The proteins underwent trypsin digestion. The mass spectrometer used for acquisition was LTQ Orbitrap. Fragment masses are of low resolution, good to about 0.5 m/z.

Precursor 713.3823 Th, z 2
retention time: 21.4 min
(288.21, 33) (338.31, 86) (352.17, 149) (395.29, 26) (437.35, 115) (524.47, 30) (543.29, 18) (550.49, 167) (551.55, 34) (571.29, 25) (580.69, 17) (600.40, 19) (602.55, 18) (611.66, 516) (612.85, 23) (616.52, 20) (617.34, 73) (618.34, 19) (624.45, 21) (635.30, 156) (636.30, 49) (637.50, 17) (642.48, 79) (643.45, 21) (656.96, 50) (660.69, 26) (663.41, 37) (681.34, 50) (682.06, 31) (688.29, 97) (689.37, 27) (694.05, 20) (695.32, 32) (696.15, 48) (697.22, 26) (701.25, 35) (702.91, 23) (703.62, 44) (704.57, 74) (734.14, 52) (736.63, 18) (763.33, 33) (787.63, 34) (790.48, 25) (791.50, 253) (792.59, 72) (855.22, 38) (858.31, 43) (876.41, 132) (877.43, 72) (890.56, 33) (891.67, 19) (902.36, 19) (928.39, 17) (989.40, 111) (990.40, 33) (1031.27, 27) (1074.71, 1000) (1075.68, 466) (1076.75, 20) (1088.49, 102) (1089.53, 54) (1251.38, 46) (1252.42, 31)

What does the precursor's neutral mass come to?
Computed: 1424.750 Da. Method: (m/z − 1.00728) × 2.

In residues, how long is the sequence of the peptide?
13 residues.

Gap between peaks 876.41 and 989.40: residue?
The difference is 112.99, which corresponds to leucine or isoleucine (L/I), residue mass 113.08.

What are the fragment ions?
mz,ion
338.31,y2+
437.35,y3+
550.49,y4+
663.41,y5+
791.50,y7+
890.56,y8+
1074.71,y10+
611.66,y11++
352.17,b3+
635.30,b6+
763.33,b8+
876.41,b9+
989.40,b10+
1088.49,b11+
617.34,b6-H2O+
688.29,b7-H2O+
858.31,b9-H2O+
704.57,precursor-H2O++
551.55,y4+ iso1
618.34,b6-H2O+ iso1
636.30,b6+ iso1
689.37,b7-H2O+ iso1
792.59,y7+ iso1
877.43,b9+ iso1
891.67,y8+ iso1
990.40,b10+ iso1
1075.68,y10+ iso1
1089.53,b11+ iso1

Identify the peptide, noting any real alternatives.
GFM(+15.99)PSVAGIIVYR 0.99

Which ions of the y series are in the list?
y2, y3, y4, y5, y7, y8, y10 and y11.

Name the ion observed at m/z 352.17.
The ion b3+ gives the peak at m/z 352.17; it corresponds to the first 3 residues (GFM), charge 1+.

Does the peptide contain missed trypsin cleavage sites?
No site was missed.

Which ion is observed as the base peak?
m/z 1074.71 is y10+: the last 10 residues (PSVAGIIVYR), charge 1+.